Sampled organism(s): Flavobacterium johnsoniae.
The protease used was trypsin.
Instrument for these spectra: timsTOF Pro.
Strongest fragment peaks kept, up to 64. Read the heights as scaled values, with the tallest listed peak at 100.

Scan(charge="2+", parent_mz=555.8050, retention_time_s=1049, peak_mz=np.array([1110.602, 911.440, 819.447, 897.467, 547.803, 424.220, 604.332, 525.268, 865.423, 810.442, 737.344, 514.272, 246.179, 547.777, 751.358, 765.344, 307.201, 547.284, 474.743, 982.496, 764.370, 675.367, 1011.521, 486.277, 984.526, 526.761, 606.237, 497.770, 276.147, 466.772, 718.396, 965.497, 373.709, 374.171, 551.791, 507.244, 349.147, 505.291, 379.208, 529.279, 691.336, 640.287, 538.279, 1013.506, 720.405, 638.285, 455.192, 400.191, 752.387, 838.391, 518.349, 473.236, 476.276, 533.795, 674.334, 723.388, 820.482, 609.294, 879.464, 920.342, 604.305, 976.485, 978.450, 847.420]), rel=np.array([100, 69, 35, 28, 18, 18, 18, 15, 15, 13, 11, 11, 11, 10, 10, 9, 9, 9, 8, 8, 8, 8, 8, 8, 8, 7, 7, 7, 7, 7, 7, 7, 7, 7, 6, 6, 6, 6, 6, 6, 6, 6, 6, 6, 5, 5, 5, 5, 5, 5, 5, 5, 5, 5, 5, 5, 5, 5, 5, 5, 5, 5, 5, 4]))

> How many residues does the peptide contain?
It contains 9 residues.

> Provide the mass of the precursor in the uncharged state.
In daltons, 1109.595, from (m/z − 1.00728) × 2.

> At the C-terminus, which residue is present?
Lysine, i.e. K.

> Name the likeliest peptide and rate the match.
* KYTEITEVK: 99%

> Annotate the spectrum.
y(2) 246.179, y(4) 476.276, y(6) 718.396, y(7) 819.447, y(8) 982.496, b(7) 865.423, y(8)-NH3 965.497, b(7)-H2O 847.420, b(7)-H2O++ 424.220, p-NH3++ 547.284, p 1110.602

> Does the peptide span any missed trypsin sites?
The chain stayed uncut after K1, which makes 1.